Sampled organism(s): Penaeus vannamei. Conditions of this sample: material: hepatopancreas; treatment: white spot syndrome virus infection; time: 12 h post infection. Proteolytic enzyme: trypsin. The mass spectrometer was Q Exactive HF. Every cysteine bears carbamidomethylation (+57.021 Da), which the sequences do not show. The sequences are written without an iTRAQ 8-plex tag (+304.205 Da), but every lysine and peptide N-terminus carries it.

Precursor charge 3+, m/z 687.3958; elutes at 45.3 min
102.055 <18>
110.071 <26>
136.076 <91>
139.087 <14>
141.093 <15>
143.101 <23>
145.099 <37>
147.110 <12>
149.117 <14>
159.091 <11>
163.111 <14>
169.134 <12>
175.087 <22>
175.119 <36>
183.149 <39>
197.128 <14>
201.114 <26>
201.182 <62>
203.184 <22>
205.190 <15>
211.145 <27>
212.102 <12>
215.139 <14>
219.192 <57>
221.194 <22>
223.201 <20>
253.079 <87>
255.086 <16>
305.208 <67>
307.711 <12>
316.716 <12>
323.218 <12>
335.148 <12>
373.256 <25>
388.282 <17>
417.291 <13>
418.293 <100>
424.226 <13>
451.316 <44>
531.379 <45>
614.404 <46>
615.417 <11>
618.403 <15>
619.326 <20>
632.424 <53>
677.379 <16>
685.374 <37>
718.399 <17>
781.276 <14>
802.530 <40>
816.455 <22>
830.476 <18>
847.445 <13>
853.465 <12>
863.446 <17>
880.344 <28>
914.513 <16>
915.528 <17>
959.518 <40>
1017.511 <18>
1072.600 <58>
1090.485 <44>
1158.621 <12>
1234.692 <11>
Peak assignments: [(418.293, "b1"), (531.379, "b2"), (632.424, "b3"), (802.530, "b5"), (914.513, "b11²⁺"), (102.055, "y1-H2O"), (215.139, "y2-H2O"), (136.076, "immonium Y"), (305.208, "cleaved tag")]
Match: IITIGYGEDKEIT
Estimated probability: 0.70
Runners-up: something unlisted (prob. 0.30)